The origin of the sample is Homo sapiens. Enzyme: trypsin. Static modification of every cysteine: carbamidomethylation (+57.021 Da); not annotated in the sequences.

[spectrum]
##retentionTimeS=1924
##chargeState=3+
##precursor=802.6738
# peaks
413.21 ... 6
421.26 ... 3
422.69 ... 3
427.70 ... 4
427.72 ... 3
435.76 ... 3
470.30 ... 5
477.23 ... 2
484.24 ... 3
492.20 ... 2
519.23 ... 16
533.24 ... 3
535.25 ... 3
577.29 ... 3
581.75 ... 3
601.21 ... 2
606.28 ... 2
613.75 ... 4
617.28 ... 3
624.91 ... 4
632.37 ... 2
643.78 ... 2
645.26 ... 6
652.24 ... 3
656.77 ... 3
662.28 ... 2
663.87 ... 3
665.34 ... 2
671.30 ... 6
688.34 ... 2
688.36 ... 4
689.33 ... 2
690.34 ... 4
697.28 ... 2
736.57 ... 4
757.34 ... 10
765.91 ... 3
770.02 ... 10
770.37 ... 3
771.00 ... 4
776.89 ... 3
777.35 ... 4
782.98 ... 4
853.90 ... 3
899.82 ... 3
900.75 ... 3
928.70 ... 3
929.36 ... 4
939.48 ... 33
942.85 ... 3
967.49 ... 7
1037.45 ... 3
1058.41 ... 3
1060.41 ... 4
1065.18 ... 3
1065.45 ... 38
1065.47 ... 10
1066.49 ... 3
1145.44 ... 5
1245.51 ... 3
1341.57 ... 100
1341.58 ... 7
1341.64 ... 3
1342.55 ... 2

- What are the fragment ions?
  y4 = 477.23 | y5 +E = 606.28 | y7 +YC = 929.36 | y8 +E = 1058.41 | y9 +S = 1145.44 | y11 +PV = 1341.57 | b4 = 492.20 | b9 = 1065.45 | b9++ = 533.24 | b10++ +P = 581.75 | y10-H2O++ = 613.75 | y11-H2O++ = 662.28 | b6-NH3 = 671.30 | b7-H3PO4 = 757.34 | b8-H3PO4++ = 427.70 | b9-H3PO4 = 967.49 | b9-H3PO4++ = 484.24 | b13-H3PO4++ = 690.34 | a9 = 1037.45 | precursor-H3PO4+++ = 770.02

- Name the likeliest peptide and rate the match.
  RAS[Phospho]PPVS[Phospho]PIPVSEYCESENK 99%

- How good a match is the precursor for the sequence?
  -0.7 ppm, based on a calculated m/z of 802.6743.

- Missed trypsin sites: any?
  1, on the C-terminal side of R1.

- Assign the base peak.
  The identity of the m/z 1341.57 peak is y11: the last 11 residues (PVSEYCESENK), charge 1+.

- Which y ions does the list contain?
  y4, y5, y7, y8, y9 and y11.